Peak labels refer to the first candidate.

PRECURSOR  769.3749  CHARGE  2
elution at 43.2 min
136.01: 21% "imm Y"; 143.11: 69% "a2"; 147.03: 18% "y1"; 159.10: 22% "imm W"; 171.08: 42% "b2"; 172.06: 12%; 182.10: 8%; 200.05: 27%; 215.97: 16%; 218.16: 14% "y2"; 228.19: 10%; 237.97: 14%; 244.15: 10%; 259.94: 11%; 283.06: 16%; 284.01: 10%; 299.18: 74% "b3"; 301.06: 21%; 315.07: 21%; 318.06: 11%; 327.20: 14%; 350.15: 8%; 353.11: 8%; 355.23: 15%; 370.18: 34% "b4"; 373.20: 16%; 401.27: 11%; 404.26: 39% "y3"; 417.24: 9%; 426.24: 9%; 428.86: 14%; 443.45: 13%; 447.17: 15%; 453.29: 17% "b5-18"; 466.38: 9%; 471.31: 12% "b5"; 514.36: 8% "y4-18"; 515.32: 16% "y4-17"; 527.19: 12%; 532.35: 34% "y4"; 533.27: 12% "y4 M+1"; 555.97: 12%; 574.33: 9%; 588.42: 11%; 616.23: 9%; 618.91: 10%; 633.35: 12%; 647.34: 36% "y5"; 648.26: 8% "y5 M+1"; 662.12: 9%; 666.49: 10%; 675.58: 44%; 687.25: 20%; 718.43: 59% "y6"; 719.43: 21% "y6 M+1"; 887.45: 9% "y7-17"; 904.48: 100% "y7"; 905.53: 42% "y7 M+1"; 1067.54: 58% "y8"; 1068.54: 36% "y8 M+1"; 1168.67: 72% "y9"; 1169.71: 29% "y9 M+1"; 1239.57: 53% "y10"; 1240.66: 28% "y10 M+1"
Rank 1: AVQATYWADQWAK, very high
Modified residues: none | Chemical formula: C72H100N18O20 | Error: -0.6 ppm | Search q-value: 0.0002 | Species: Ruminiclostridium cellulolyticum | Measured neutral mass: 1536.735 Da | Order not fixed by the main ion series: A1-V2

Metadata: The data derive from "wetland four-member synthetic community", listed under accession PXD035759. Conditions of this sample: organism: Ruminiclostridium cellulolyticum + Desulfovibrio vulgaris + Methanospirillum hungatei + Methanosaeta concilii; strain: H10 + Hildenborough + JF-1 + GP6; material: cells (quad-culture cell pellet); medium: modified VM medium with 10 g/L cellulose. Digestion was done with trypsin. Fragmentation by HCD; spectra measured on LTQ Orbitrap Elite. Expect fragment mass errors of up to 0.5 m/z.